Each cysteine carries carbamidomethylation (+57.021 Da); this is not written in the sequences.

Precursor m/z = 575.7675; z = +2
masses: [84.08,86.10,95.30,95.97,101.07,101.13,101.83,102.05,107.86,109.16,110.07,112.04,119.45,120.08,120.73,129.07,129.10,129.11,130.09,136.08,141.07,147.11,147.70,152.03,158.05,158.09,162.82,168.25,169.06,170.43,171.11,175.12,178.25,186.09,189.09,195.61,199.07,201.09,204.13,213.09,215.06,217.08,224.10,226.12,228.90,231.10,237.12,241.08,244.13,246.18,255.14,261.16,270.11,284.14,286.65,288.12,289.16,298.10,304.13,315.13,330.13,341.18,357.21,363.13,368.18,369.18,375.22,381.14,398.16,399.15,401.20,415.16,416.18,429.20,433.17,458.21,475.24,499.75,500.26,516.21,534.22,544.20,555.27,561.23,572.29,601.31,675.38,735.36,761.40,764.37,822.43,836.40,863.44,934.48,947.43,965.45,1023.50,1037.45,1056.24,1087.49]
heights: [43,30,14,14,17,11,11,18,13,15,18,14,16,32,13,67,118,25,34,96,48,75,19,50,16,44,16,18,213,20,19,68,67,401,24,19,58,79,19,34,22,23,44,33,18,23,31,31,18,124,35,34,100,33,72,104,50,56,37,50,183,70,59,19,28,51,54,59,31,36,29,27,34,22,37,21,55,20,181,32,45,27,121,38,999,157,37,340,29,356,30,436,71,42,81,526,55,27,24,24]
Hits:
- GQETYPWNR	near certain, 99%
Mods: none | Elemental formula: C51H71N15O16 | Calculated monoisotopic mass: 1149.5203 Da | Precursor mass error: +0.1 ppm | Backbone bonds with an ion: 7 of 8 | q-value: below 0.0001 | Order not fixed by the main ion series: G1-Q2
Marked peaks:
  101.07 imm Q
  102.05 imm E
  136.08 imm Y
  158.09 a2
  169.06 b2-NH3
  175.12 y1
  186.09 b2
  213.09 ET-H2O internal
  231.10 ET internal
  284.14 PW internal
  286.65 y4 2+
  289.16 y2
  298.10 b3-NH3
  315.13 b3
  368.18 y5 2+
  398.16 b4-H2O
  399.15 b4-NH3
  416.18 b4
  458.21 y3-NH3
  475.24 y3
  555.27 y4-NH3
  561.23 b5-H2O
  572.29 y4
  735.36 y5
  836.40 y6
  947.43 y7-H2O
  965.45 y7
Likely also present: ESAVYTPMPR (2+), giving b2 217.08, b3 288.12, y4 500.26, y5 601.31, y6 764.37, y7 863.44, y8 934.48

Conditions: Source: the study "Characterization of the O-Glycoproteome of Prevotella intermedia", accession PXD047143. Origin (species): Prevotella intermedia ATCC 25611 = DSM 20706. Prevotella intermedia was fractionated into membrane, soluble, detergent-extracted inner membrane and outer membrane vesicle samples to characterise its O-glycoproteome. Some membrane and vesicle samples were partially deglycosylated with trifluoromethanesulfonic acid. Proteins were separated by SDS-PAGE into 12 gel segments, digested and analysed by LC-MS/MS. Conditions of this sample: strain: ATCC 25611. Digest: trypsin. MS/MS acquired on Orbitrap Fusion Lumos.